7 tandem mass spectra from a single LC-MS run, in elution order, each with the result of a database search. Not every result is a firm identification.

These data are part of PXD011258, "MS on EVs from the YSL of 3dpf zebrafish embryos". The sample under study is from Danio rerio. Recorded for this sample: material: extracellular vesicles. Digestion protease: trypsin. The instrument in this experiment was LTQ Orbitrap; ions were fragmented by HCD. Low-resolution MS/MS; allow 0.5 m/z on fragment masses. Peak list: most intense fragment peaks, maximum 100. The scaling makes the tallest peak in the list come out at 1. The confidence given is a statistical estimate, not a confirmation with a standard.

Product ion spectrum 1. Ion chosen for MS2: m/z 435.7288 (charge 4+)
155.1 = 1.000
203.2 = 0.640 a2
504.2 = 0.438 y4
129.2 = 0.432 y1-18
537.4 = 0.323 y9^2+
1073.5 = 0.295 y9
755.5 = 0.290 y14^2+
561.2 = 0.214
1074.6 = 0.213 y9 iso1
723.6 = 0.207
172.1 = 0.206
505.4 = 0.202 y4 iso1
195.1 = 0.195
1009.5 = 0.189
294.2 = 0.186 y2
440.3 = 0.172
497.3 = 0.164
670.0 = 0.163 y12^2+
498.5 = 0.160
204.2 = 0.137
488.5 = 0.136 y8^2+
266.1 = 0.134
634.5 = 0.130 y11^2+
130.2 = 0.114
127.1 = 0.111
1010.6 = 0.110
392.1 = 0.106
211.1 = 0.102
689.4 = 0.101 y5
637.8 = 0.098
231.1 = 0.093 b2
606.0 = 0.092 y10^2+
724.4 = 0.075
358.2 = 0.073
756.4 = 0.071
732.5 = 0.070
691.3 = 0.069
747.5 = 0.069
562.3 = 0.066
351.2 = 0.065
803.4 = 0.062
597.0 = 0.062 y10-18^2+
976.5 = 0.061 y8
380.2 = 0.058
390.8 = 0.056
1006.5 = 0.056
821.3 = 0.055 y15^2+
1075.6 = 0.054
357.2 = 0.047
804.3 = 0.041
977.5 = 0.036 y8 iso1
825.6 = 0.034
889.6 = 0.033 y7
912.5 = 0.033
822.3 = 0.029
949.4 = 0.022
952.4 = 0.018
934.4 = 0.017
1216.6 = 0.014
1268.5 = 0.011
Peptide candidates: {"VMGNAGHPSSLK[Carbamidomethyl]PIM[Oxidation]K": "70%", "none of these": "30%"}
Neutral mass: 1738.886 Da

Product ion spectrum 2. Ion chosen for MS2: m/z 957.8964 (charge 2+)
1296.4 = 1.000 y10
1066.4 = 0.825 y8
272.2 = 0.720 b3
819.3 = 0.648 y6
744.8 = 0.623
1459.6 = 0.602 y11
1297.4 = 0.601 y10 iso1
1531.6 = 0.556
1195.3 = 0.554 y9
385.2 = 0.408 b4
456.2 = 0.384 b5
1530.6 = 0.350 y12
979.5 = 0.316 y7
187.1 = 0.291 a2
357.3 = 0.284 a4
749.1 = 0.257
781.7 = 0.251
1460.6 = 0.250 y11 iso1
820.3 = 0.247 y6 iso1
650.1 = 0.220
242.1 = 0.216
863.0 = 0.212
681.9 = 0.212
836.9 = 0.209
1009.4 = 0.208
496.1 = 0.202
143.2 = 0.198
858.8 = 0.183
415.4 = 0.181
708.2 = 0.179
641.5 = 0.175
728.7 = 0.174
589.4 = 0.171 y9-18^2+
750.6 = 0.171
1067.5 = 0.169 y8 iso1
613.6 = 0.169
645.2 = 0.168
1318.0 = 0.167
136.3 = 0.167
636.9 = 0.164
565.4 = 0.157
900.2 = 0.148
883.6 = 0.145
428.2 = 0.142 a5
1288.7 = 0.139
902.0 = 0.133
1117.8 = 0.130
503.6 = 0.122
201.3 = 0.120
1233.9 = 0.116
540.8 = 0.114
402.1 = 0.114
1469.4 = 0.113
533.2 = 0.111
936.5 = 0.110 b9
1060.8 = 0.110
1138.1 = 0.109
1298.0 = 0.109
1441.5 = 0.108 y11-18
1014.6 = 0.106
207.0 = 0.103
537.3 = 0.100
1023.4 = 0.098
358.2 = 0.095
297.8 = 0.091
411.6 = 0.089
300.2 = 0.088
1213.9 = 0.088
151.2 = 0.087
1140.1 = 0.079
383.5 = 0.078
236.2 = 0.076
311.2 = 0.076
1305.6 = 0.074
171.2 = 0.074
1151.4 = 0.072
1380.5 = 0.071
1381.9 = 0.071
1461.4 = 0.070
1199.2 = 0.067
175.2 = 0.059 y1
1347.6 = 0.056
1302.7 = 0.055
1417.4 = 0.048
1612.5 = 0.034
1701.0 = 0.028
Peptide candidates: {"DVGLAYTESC[Carbamidomethyl]PEC[Carbamidomethyl]T[Formyl]ER": "65%", "none of these": "35%"}
Neutral mass: 1913.778 Da

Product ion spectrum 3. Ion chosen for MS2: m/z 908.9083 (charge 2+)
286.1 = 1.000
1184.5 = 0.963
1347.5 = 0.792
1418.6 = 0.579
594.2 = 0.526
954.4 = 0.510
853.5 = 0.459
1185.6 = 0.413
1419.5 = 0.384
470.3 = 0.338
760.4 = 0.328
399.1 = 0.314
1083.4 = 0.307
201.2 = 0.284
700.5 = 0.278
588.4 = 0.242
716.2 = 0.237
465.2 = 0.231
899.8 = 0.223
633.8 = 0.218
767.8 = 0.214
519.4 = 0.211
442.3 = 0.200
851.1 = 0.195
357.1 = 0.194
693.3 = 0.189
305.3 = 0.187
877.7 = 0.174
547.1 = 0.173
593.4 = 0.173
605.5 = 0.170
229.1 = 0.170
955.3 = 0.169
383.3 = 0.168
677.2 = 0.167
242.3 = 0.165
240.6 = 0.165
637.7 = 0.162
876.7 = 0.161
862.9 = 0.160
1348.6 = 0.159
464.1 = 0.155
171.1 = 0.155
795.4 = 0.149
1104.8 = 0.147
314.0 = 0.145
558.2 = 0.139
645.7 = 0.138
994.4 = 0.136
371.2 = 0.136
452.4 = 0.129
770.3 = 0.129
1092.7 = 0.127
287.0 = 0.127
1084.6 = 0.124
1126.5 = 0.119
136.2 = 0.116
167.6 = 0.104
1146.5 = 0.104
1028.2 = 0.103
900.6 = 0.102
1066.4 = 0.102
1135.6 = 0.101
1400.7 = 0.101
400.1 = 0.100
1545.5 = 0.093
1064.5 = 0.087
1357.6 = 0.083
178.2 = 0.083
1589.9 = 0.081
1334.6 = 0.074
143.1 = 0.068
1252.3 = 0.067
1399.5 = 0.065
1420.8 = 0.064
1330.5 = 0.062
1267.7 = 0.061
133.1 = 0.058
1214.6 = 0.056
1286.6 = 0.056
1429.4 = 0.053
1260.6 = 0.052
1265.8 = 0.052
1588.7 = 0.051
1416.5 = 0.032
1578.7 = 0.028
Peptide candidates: unidentified
Neutral mass: 1815.802 Da

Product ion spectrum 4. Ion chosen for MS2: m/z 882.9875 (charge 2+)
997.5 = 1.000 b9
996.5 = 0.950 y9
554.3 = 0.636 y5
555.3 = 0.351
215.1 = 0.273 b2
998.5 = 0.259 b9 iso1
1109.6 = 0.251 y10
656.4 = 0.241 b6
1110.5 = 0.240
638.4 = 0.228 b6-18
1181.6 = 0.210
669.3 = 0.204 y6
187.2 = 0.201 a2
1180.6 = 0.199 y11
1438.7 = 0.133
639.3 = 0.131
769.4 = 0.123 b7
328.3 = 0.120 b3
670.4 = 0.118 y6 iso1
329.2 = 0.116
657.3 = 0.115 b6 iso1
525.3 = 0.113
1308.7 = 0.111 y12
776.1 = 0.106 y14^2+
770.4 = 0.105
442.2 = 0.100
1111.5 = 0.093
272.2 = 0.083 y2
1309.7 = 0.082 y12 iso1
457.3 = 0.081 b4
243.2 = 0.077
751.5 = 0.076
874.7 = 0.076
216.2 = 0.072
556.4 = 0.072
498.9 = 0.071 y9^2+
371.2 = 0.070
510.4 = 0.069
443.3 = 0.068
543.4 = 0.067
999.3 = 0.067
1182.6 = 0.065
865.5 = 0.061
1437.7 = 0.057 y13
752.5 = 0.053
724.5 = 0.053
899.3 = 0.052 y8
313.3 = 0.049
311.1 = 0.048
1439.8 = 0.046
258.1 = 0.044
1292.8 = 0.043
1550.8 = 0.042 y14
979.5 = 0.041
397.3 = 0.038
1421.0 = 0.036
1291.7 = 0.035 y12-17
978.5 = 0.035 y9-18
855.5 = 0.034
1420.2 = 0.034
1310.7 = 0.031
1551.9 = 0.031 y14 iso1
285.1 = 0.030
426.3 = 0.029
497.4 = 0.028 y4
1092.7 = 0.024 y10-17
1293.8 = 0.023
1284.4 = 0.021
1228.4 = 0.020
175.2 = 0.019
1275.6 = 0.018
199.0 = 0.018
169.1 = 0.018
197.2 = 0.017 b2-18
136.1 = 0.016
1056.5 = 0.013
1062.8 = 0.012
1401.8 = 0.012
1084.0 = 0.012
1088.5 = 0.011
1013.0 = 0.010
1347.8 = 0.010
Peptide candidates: {"TIIEQALPMVN[Deamidated]GPKPR": "99%"}
Modified residues: deamidation on N11 | Formula: C78H133N21O23S | Error: +0.0 ppm | Intensity explained: 64% | Bonds covered: 12 of 15 | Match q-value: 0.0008 | Neutral mass: 1763.960 Da

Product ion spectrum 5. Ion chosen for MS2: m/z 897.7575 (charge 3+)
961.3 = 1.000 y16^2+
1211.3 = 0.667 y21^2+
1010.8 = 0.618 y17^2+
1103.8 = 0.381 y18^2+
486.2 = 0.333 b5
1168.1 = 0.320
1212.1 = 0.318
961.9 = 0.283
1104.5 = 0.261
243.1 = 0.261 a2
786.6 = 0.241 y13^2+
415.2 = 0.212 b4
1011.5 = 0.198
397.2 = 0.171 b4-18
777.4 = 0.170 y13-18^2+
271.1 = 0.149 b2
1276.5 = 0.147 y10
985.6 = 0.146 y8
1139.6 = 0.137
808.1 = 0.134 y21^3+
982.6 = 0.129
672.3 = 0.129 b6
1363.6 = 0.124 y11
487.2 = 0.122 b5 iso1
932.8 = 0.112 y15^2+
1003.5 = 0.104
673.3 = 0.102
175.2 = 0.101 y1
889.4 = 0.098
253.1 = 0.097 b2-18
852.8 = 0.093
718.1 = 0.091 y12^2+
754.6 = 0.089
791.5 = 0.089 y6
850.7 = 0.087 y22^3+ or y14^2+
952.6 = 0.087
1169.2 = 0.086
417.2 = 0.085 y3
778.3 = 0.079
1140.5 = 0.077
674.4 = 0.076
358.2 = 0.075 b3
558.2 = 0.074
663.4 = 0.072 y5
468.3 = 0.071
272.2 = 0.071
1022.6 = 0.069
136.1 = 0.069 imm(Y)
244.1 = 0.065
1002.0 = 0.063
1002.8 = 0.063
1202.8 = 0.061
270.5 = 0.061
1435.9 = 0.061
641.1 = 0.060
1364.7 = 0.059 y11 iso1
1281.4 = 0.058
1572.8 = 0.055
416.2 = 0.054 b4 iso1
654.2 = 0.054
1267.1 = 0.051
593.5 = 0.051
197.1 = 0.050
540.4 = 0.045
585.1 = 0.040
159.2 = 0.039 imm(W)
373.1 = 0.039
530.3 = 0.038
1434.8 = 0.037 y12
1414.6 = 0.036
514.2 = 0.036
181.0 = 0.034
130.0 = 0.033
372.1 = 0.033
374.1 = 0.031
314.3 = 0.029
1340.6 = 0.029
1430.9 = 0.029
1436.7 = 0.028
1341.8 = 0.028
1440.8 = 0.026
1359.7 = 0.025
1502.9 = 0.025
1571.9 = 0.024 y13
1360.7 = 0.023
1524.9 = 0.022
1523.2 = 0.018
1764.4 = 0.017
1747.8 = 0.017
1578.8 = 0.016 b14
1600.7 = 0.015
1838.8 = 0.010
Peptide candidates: {"[Acetyl]-VESGAWVGYEHASYQGHQFVLER": "85%", "none of these": "15%"}
Modified residues: acetylation on the N-terminus | Formula: C122H171N33O37 | Error: -0.3 ppm | Intensity explained: 59% | Bonds covered: 17 of 22 | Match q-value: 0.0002 | Neutral mass: 2690.251 Da

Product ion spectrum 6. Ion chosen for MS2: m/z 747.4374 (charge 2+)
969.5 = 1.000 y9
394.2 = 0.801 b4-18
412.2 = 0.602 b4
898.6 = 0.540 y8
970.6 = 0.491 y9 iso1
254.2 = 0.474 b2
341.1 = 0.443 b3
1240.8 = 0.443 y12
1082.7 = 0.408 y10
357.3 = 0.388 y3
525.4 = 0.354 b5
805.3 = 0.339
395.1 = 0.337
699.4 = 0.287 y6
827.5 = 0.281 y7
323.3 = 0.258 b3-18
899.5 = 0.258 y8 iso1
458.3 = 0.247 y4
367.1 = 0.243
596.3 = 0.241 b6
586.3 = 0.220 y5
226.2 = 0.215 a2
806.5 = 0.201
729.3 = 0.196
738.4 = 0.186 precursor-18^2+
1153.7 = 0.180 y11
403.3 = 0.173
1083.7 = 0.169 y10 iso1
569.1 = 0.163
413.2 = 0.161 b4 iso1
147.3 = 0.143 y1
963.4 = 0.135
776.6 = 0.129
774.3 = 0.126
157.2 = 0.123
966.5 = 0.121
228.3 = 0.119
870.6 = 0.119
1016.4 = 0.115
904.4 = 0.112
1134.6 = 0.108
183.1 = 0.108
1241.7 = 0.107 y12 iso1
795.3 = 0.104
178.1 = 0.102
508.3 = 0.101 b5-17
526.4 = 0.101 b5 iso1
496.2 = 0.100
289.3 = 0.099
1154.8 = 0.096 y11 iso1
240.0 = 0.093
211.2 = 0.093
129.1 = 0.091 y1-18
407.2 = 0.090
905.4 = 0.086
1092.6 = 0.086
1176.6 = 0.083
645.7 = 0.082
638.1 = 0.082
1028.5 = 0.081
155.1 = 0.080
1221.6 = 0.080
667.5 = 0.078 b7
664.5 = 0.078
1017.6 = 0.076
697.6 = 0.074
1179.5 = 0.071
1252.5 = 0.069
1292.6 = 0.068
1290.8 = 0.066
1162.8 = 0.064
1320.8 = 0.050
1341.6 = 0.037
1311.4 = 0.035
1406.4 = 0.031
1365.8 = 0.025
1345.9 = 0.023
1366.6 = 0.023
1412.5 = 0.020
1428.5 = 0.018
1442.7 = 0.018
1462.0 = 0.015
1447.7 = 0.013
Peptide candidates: {"[Delta:H(2)C(2)]-LNSALAAQLQTPIK": "90%"}
Modified residues: an acetaldehyde adduct on the N-terminus | Error: -0.7 ppm | Intensity explained: 64% | Bonds covered: 11 of 13 | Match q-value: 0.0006 | Neutral mass: 1492.860 Da

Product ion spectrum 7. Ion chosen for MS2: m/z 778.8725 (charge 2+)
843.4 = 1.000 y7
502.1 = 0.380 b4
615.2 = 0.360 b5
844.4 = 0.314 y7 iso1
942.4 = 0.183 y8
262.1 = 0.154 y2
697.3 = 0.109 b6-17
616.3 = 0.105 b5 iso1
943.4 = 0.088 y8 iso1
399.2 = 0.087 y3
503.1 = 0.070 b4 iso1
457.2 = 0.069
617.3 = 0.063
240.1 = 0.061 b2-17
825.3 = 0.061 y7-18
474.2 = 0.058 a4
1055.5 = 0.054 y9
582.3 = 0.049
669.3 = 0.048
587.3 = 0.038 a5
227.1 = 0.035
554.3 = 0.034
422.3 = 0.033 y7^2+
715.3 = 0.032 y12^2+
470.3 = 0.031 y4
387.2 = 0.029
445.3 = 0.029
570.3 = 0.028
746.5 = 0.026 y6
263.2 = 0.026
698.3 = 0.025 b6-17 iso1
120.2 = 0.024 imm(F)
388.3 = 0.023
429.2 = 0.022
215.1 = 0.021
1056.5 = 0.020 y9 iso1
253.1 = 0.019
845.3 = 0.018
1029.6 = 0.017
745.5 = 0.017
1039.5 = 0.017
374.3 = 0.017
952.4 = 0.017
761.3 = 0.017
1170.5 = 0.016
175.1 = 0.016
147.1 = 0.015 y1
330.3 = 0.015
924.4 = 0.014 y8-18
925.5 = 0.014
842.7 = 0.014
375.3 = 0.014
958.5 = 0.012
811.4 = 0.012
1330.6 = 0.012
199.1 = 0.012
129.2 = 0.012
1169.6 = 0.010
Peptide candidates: {"QQMNLVPEFAHDK": "90%"}
Modified residues: none | Formula: C68H105N19O21S | Error: -9.5 ppm | Intensity explained: 81% | Bonds covered: 9 of 12 | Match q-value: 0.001 | Neutral mass: 1555.730 Da | Peptide ends: one end was not made by the enzyme